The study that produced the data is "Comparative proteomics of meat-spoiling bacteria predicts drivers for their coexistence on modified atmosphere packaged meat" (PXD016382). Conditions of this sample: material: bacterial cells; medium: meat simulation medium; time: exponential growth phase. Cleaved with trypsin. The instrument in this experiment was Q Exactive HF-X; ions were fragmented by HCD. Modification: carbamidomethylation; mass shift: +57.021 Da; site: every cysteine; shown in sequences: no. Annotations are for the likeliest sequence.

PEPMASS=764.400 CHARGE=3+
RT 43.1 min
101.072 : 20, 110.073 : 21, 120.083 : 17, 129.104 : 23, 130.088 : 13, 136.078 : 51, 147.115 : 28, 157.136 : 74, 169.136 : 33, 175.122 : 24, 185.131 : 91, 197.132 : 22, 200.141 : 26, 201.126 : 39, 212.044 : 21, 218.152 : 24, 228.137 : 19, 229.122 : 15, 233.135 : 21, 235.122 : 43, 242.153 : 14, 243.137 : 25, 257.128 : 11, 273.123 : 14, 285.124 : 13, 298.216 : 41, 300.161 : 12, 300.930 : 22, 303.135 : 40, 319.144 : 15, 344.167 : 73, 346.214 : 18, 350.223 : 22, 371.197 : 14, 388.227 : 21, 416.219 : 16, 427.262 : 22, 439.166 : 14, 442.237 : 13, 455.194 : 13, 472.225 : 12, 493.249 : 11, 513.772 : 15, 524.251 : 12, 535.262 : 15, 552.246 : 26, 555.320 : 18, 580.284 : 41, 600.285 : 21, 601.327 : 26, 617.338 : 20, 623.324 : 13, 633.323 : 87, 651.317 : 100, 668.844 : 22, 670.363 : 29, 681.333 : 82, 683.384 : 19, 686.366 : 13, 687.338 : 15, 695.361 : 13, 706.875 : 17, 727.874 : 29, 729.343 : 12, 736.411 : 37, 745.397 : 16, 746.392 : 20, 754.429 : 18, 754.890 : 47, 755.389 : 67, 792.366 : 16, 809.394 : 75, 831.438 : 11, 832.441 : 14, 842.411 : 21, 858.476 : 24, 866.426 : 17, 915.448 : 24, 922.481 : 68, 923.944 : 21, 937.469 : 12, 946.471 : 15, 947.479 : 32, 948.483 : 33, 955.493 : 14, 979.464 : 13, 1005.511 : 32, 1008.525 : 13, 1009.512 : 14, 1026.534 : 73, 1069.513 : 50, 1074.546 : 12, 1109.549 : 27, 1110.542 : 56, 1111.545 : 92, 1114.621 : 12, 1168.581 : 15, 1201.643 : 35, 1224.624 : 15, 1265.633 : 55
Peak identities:
- immonium Q, 101.072
- y1-H2O, 129.104
- y1-NH3, 130.088
- y1, 147.115
- a2, 157.136
- PV-CO internal, 169.136
- b2, 185.131
- PV internal, 197.132
- y2-H2O, 200.141
- y2-NH3, 201.126
- y2, 218.152
- IQ internal, 242.153
- LE internal, 243.137
- GAQ internal, 257.128
- ASN internal, 273.123
- b3, 298.216
- LEG internal, 300.161
- PVM[Oxidation] internal, 344.167
- y4, 346.214
- LEGA internal, 371.197
- b4, 427.262
- y5, 493.249
- y10^2+, 535.262
- b6, 555.320
- y6, 580.284
- y12-CH4SO^2+, 601.327
- y7-CH4SO, 617.338
- y12^2+, 633.323
- y13^2+, 668.844
- y7, 681.333
- b7, 683.384
- PVM[Oxidation]IQT internal, 686.366
- b8-H2O, 736.411
- y8-CH4SO, 745.397
- b8, 754.429
- y8-NH3, 792.366
- y8, 809.394
- y9-CH4SO, 858.476
- y9, 922.481
- y19-H2O^2+, 923.944
- b10, 955.493
- y10-CH4SO, 1005.511
- b11-H2O, 1008.525
- b11-NH3, 1009.512
- b11, 1026.534
- y10, 1069.513
- y11, 1168.581
- y12-CH4SO, 1201.643
- y12, 1265.633
Candidate peptides:
* AILEGAQASNAPVM[Oxidation]IQTSM[Oxidation]GAAK [90%]
Calculated monoisotopic mass: 2290.1297 Da
Intensity explained: 55%
Source protein: Class II fructose-bisphosphate aldolase (RAK27_14945, A0AAW9KCY8)
Taxon: Carnobacterium maltaromaticum
Stretches of unproven order: A1-I2, G5-A6, S9-N10, G20-A21